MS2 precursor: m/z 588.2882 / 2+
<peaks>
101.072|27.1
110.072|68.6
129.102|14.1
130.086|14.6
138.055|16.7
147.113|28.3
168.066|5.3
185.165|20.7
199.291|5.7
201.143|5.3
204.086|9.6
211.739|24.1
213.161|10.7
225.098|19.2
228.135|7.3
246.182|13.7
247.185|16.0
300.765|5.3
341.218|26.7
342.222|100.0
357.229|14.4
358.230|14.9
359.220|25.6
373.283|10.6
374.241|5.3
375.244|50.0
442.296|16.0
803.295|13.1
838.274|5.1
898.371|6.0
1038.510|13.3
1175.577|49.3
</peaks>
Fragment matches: 110.072 imm. H, 129.102 y1-H2O, 130.086 y1-NH3, 147.113 y1, 225.098 b2, 373.283 y3, 803.295 b7, 898.371 b8-H2O, 1038.510 y9, 1175.577 precursor
Best hit: HSEYGNDLLK, probable
Molecular formula: C51H78N14O18
Calculated mass: 1174.5619 Da
Explained intensity: 36%
Cleavages seen: 4 of 9
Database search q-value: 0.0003
Species: Bacillus subtilis
Residues whose order the peaks leave open: E3-D7

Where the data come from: Material from Bacillus subtilis subsp. subtilis str. 168 was analysed. Experimental condition: strain: 168. Digestion of the proteins employed trypsin. The peptides were measured on Q Exactive.